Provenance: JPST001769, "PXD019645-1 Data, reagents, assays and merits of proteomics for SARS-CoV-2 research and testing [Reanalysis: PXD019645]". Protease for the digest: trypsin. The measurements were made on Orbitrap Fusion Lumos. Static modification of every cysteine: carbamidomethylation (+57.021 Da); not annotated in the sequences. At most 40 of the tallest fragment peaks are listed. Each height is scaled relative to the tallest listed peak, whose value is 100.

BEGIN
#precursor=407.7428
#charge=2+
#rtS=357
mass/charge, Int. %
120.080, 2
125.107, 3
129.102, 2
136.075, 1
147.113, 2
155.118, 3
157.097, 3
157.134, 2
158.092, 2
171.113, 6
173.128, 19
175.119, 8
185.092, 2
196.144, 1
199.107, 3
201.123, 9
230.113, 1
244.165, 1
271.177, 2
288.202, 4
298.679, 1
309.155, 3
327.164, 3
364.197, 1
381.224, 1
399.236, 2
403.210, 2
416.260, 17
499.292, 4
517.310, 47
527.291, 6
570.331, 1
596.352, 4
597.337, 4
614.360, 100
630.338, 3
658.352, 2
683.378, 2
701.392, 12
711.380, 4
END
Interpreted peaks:
- y1, 175.119
- y2, 288.202
- y3, 416.260
- y4, 517.310
- y5, 614.360
- y6, 701.392
- b2, 201.123
- y1-NH3, 158.092
- y2-NH3, 271.177
- y4-H2O, 499.292
- y5-H2O, 596.352
- y5-NH3, 597.337
- y5-H2O 2+, 298.679
- y6-H2O, 683.378
- a2, 173.128
- internal SP-CO, 157.097
- internal PT-CO, 171.113
- internal SP, 185.092
- internal PT, 199.107
- internal TQ, 230.113
- internal PTQ-H2O, 309.155
- internal PTQ, 327.164
Match: LSPTQLR
Certainty: 0.99
Formula: C35H63N11O11
Theoretical neutral mass: 813.4709 Da
Cleavages seen: 6 of 6
Precursor neutral mass: 813.471 Da
Order taken from the database: none